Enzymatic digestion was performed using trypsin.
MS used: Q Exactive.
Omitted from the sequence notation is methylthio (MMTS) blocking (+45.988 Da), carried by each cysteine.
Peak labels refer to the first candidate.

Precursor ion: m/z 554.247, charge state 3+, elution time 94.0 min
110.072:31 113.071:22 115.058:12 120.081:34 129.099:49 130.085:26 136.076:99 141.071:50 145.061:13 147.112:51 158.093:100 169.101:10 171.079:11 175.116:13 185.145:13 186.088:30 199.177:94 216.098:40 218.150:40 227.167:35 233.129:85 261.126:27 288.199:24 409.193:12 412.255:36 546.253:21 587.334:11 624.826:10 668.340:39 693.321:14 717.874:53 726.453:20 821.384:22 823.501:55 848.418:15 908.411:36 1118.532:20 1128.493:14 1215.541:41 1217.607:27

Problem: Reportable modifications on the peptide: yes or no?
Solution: No modifications to list.

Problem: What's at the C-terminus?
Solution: That is lysine (K).

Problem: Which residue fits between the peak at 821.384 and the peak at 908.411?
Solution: The peaks are 87.027 apart, matching serine (S) with residue mass 87.032.

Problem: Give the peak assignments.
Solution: 147.11 is y1 +K; 409.19 is y3 +CL; 546.25 is y4 +H; 693.32 is y5 +F; 821.38 is y7 +GA; 908.41 is y8 +S; 1128.49 is y10 +GY; 1215.54 is y11 +S; 186.09 is b2 +NA; 130.09 is y1-NH3; 158.09 is a2; 216.10 is int(SGA); 110.07 is H immonium; 120.08 is F immonium; 136.08 is Y immonium

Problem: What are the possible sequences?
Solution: NAPYSGYSGAFHCLK (99%)

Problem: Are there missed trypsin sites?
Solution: None were missed.

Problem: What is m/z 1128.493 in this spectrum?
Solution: m/z: 1128.493 | Ion: y10 | Description: the last 10 residues (GYSGAFHCLK), charge 1+

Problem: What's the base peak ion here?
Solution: At m/z 158.093 the ion is a2, which denotes the first 2 residues (NA), charge 1+, minus CO.